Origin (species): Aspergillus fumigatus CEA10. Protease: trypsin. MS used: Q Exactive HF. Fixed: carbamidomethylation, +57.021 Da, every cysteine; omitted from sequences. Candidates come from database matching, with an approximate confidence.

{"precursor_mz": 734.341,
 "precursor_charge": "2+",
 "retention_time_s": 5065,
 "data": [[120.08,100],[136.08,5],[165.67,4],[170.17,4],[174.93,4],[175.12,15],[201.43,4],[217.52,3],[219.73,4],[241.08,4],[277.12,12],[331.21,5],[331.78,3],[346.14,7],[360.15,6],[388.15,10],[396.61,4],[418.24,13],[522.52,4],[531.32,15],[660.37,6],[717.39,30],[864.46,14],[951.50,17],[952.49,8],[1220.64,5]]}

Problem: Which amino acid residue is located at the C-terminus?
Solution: R, that is, arginine.

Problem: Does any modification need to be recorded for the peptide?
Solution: Yes. On the peptide: cyclisation to pyroglutamate on the N-terminus.

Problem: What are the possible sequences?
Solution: [Gln->pyro-Glu]-QEFESFGELSGVR, almost certain

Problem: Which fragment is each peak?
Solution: 120.08 F immonium; 717.39 y7; 951.50 y9; 175.12 y1; 531.32 y5; 864.46 y8; 418.24 y4; 277.12 int(EF); 388.15 b3; 660.37 y6; 360.15 a3; 331.21 y3; 241.08 b2

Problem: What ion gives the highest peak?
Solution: You are looking at F immonium at m/z 120.08, which corresponds to the immonium ion of phenylalanine.